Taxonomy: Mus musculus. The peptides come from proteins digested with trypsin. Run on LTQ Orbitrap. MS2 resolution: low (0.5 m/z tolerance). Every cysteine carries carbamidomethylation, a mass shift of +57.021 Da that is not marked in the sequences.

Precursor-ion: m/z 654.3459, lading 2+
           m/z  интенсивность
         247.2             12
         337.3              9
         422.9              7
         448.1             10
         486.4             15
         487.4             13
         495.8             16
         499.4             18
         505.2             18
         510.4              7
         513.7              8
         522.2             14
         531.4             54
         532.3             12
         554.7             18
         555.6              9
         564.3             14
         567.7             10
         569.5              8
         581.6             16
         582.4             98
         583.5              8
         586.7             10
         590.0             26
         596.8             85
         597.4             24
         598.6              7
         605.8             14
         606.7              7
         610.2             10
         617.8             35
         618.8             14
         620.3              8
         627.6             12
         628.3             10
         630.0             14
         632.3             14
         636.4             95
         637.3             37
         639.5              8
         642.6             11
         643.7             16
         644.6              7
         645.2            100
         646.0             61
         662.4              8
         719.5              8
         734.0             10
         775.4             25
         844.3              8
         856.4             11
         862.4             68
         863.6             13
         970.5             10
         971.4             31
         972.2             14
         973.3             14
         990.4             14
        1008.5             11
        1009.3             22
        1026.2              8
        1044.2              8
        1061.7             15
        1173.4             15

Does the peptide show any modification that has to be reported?
Yes; a heavy SILAC label on R8 and a heavy SILAC label on K11.

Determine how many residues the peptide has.
Residue count: 11.

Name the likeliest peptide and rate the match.
DMAQSIYR[Label:13C(6)]PSK[Label:13C(6)]
Conf.: secure, 99%
Alternative assignments: none found

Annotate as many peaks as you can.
{"337.3": "y3+ +PSK[Label:13C(6)]", "499.4": "y4+ +R[Label:13C(6)]", "662.4": "y5+ +Y", "775.4": "y6+ +I", "862.4": "y7+ +S", "990.4": "y8+ +Q", "495.8": "y8++", "1061.7": "y9+ +A", "531.4": "y9++", "596.8": "y10++ +M", "247.2": "b2+ +DM", "971.4": "b8+", "422.9": "y7-H2O++", "628.3": "b6-H2O+", "645.2": "parent-H2O++", "863.6": "y7+ M+1", "972.2": "b8+ M+1"}

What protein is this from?
SNW domain-containing protein 1 (Snw1, Q9CSN1), residues 442 to 452.

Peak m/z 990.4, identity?
m/z 990.4 is labelled y8+, which refers to the last 8 residues (QSIYRPSK), charge 1+.